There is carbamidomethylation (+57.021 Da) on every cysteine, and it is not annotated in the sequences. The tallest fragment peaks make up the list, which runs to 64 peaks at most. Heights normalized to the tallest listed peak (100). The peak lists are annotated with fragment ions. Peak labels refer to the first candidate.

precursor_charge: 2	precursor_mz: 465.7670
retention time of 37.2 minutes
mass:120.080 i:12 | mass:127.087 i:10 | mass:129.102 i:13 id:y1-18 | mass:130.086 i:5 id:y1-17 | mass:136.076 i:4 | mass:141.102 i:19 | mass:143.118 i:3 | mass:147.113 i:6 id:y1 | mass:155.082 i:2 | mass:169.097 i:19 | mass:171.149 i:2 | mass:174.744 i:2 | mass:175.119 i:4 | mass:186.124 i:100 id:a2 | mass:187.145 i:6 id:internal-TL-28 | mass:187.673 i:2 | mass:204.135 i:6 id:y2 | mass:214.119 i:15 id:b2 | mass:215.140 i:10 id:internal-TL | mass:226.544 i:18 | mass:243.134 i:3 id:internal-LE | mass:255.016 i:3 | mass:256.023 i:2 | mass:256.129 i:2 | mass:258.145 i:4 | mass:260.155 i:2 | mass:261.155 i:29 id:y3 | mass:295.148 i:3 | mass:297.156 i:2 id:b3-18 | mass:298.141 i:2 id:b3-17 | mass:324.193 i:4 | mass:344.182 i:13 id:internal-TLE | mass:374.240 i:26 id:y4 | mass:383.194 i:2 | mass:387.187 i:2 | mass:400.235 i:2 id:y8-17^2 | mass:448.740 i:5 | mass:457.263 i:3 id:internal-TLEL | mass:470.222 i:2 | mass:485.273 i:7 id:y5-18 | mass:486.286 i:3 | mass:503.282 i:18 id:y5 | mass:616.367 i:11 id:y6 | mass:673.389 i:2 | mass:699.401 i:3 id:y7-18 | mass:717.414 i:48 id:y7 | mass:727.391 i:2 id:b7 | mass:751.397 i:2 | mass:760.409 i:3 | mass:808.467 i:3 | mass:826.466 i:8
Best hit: NVTLELGGK
Confidence: 99%
Lower-ranked matches: none
Modifications: none | Molecular formula: C40H71N11O14 | Precursor mass error: +1.3 ppm | Intensity explained: 69% | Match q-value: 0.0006 | Measured neutral mass: 929.519 Da | Order taken from the database: N1-V2

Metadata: Sample organism: Fomitopsis pinicola. Peptides were generated by digestion with trypsin. Instrument: Orbitrap Exploris 480.